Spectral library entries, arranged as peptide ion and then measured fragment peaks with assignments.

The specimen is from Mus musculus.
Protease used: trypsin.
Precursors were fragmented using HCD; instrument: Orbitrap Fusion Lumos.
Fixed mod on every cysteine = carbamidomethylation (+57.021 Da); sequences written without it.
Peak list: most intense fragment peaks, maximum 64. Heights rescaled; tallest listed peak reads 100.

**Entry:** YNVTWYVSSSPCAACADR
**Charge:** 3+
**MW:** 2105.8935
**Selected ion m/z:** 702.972
Product m/z	Abundance %	annotation
157.061	4
159.092	5	Imm-W
175.118	14	y1
230.095	7	internal PC-CO
233.092	6
235.144	7	internal YV-CO
238.117	4
244.093	4
250.118	3	a2
258.090	12	internal PC
260.140	3	internal TW-CO
261.086	5	b2-NH3
263.139	4	internal YV
278.113	29	b2
288.134	11	internal TW
297.155	3
322.154	6	internal WY-CO
329.129	5	internal PCA
332.161	4
350.152	5	internal WY
361.183	5	y3
377.183	7	b3
412.163	3	y7^2+
433.198	3
451.198	7	internal TWY
460.217	5	b4-H2O
460.690	53	y8^2+
478.230	5	b4
483.234	3
495.201	3	y9-H2O^2+
504.202	6	y9^2+
521.213	15	y4
550.268	3	internal VTWY
592.251	31	y5
601.276	3
619.291	3
629.275	3
636.314	3
646.294	9	b5-H2O
647.289	6	b5-NH3
663.287	40	y6
746.258	3
782.354	3
792.340	3
799.380	3	a6
809.362	7	b6-H2O
810.351	9	b6-NH3
823.316	38	y7
827.375	16	b6
903.338	4	y8-NH3
908.427	3	b7-H2O
909.422	5	b7-NH3
920.366	100	y8
920.572	3
926.440	6	b7
1007.405	12	y9
1058.414	6
1094.439	11	y10
1145.450	6
1181.460	24	y11
1183.459	6
1244.525	2
1280.538	7	y12
1443.604	4	y13
Certainty: 0.99

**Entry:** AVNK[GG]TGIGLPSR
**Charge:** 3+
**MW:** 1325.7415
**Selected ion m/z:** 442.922
Product m/z	Abundance %	annotation
120.081	5
129.102	8
136.075	4
143.118	50	a2
147.112	3
158.092	3	y1-NH3
171.112	18	b2
175.118	17	y1
178.290	2
180.104	13	y3^2+
197.128	2
199.179	10
202.119	2
227.175	3
229.154	2
239.094	3
243.143	3
244.165	4
261.155	3
262.151	7	y2
271.139	3
285.155	3	b3
299.135	2
299.175	3
300.168	3
306.160	2	b5-NH3^2+
311.181	3
332.193	3
340.161	3
341.196	5	y3-H2O
342.176	17	y3-NH3
344.193	2	internal K[GG]T
357.188	10	internal NK[GG]
359.203	100	y3
359.239	6
377.220	2
401.213	3	internal K[GG]TG
415.310	6
425.247	3
458.238	5	internal NK[GG]T
472.289	10	y4
486.305	2
489.731	3
495.260	3
514.299	3	internal K[GG]TGI
515.257	6	internal NK[GG]TG
527.296	3	b4
529.308	93	y5
571.321	4
593.302	2
600.347	5	a5
611.319	3	b5-NH3
628.340	6	b5
642.392	8	y6
650.330	3
658.318	14
667.358	4	b6-H2O
685.366	14	b6
699.414	25	y7
771.409	4
782.444	4	y8-H2O
798.450	4	b7
800.464	27	y8
855.467	8	b8
Certainty: 0.99

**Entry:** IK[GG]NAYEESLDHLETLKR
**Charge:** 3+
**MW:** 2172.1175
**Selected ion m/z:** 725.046
Product m/z	Abundance %	annotation
175.118	14	y1
184.169	17
187.144	8	internal TL-CO
215.138	5	internal TL
216.122	21
243.144	7
253.128	8
271.139	40
298.201	8
356.228	7	b2
385.269	6
448.767	13	y7^2+
467.310	7
470.270	8	b3
476.314	9
485.285	5
499.298	5
506.282	6	y8^2+
517.350	25	y4
533.330	5
574.371	25
606.338	9	y10^2+
617.904	17
646.387	21	y5
670.857	7	y11^2+
674.916	7
675.421	7
687.353	18	b5-NH3
688.006	6
706.371	7
719.370	9	precursor-NH3^3+
735.380	13	y12^2+
736.367	5
759.467	20	y6
816.909	29	y13^2+
817.268	5
817.411	35	y13^2+ isotope
843.926	5	y14-NH3^2+
852.426	30	y14^2+
868.548	9
896.528	29	y7
900.458	8	y15-H2O^2+
900.942	19	y15-NH3^2+
901.430	12
909.459	75	y15^2+
909.947	100
910.109	6
910.432	30
982.575	12
1011.554	19	y8
1021.508	4	y16-H2O^2+
1022.003	7	y16-NH3^2+
1030.510	15	y16^2+
1035.992	6
1124.629	8	y9
1135.538	6
1151.724	17
1211.656	13	y10
1234.596	6
1265.744	10
1340.695	10	y11
1469.751	11	y12
1470.729	9
1633.814	5
Certainty: 0.99

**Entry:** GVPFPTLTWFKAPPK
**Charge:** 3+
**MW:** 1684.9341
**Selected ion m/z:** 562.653
Product m/z	Abundance %	annotation
147.113	3	y1
157.096	3	b2
159.092	6	Imm-W
171.113	3	y3^2+
173.074	3
175.119	4
181.097	4
187.144	3
199.107	6
199.180	4
217.133	51
233.130	3
244.165	9	y2
245.129	20
270.144	6
275.102	4
276.104	6
285.134	3
294.182	4
341.217	22	y3
380.147	3
381.148	3
395.224	3	y4-NH3
412.254	7	y4
413.246	6
429.582	6
434.211	4
443.186	9
510.954	7
540.351	4	y5
541.347	3
544.822	5
571.315	3
581.315	3
582.315	3
595.334	6
599.314	3	b6
614.387	4
622.354	3
634.357	3	y11-H2O^2+
634.864	5
635.354	4
643.367	26	y11^2+
643.867	100
657.370	3
682.349	4
687.416	7	y6
690.391	6
708.399	3
717.399	14
747.394	3
765.924	7
873.486	7	y7
874.488	10
945.513	6
946.513	9
974.542	7	y8
975.539	12
1088.633	8
1189.667	7
1190.649	5
1285.722	4	y11
1286.716	10
1287.738	5
Certainty: 0.99

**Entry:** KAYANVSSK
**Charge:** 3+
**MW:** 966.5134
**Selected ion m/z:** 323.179
Product m/z	Abundance %	annotation
110.071	8
115.050	7
120.081	8
129.102	52	y1-H2O
130.086	20	y1-NH3
136.075	14	Imm-Y
141.102	22
143.986	7
145.966	5
147.112	29	y1
149.997	9
155.118	7
158.003	7
161.997	74
162.008	3
169.097	8
172.018	19
173.020	24
175.118	12
176.013	7
177.015	8
177.974	7
187.027	9
189.043	15
202.993	8
203.971	8
204.007	8
204.044	7
205.000	52
207.016	100
229.074	26
234.144	20	y2
246.971	10
247.085	31
264.984	8
288.202	11
321.176	27	y3
346.179	9	b3-NH3
358.791	22
363.201	16	b3
434.240	16	b4
Certainty: 0.98